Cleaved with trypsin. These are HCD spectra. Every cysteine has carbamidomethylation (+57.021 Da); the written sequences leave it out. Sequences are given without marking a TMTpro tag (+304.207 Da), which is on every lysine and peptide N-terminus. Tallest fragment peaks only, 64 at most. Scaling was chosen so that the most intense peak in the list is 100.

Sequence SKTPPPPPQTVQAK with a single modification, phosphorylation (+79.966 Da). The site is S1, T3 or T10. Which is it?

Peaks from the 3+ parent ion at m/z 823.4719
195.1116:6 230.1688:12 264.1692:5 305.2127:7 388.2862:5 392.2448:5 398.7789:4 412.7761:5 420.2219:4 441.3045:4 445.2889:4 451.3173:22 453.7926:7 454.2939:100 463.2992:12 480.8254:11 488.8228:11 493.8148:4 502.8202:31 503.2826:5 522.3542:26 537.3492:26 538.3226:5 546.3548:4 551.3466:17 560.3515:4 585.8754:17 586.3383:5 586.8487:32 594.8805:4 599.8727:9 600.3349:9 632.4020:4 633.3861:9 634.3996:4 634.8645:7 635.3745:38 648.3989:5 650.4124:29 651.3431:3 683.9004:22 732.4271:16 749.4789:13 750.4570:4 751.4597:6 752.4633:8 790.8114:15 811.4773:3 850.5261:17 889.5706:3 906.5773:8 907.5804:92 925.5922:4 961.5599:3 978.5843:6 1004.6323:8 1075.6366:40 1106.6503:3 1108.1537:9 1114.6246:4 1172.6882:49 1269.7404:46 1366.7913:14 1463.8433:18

SKT[Phospho]PPPPPQTVQAK, with T3 as the site. The ion evidence from b1 at 392.2448 and b2^2+ at 412.7761 matches a modified T3 and not a modification on S1. A modification at T3 accounts for y7 at 1075.6366, y8 at 1172.6882 and y9 at 1269.7404, whereas one at T10 does not.

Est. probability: 99%
Assigned peaks: 451.3173 -> y1, 522.3542 -> y2, 650.4124 -> y3, 749.4789 -> y4, 850.5261 -> y5, 978.5843 -> y6, 1075.6366 -> y7, 538.3226 -> y7^2+, 1172.6882 -> y8, 586.8487 -> y8^2+, 1269.7404 -> y9, 635.3745 -> y9^2+, 1366.7913 -> y10, 683.9004 -> y10^2+, 1463.8433 -> y11, 732.4271 -> y11^2+, 392.2448 -> b1, 412.7761 -> b2^2+, 503.2826 -> b3^2+, 600.3349 -> b5^2+, 632.4020 -> y3-H2O, 633.3861 -> y3-NH3, 961.5599 -> y6-NH3, 907.5804 -> b3-H3PO4, 454.2939 -> b3-H3PO4^2+, 1004.6323 -> b4-H3PO4, 502.8202 -> b4-H3PO4^2+, 551.3466 -> b5-H3PO4^2+, 599.8727 -> b6-H3PO4^2+, 648.3989 -> b7-H3PO4^2+, 811.4773 -> b10-H3PO4^2+, 790.8114 -> p-H3PO4^3+, 195.1116 -> PP internal, 420.2219 -> PPPQ internal, 651.3431 -> PPQTVQ internal, 305.2127 -> intact tag